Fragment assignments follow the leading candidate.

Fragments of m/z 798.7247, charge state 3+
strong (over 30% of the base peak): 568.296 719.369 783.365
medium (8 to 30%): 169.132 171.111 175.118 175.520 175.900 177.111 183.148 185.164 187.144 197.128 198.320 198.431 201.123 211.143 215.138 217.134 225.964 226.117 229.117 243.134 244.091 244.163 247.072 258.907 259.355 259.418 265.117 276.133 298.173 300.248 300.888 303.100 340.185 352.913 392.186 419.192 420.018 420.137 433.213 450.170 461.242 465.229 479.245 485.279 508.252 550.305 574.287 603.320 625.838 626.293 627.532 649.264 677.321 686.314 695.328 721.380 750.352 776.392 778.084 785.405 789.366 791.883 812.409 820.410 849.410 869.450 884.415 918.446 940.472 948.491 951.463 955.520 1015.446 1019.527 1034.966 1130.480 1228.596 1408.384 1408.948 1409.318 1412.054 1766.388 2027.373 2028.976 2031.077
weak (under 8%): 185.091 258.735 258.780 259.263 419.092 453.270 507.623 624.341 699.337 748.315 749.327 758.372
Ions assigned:
mz,ion
686.314,y6
783.365,y7
392.186,y7²⁺
884.415,y8
1015.446,y9
1130.480,y10
791.883,y14²⁺
215.138,b2
479.245,b4
812.409,b7
719.369,y7-CH4SO
820.410,y8-CH4SO
197.128,b2-H2O
298.173,b3-H2O
461.242,b4-H2O
187.144,a2
340.185,internal PLE
453.270,internal PLEL
465.229,internal TTYV
568.296,internal PLELD
699.337,internal PLELDM
Proposed peptide: ITTYVSFPLELDMTPFM[+15.9949]ASSK
Chance of being right: 0.90
Could also be: n/a
Mods: oxidation on M17; Molecular formula: C109H168N22O34S2; Calculated monoisotopic mass: 2393.1535 Da; Precursor error: -0.5 ppm; Cleavages seen: 8 of 20; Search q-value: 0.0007; Protein: Ubiquitin carboxyl-terminal hydrolase 22 (USP22, Q9UPT9); Protein positions: 422-442; Organism: Homo sapiens; Measured neutral mass: 2393.152 Da

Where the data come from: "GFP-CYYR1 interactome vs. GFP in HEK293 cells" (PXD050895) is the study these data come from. The material is from Homo sapiens. Sample details: strain: HEK293; material: cell lysate; extract: GFP-Trap affinity pull-down. The peptides come from proteins digested with trypsin. Fragmentation by HCD; spectra measured on Q Exactive HF-X.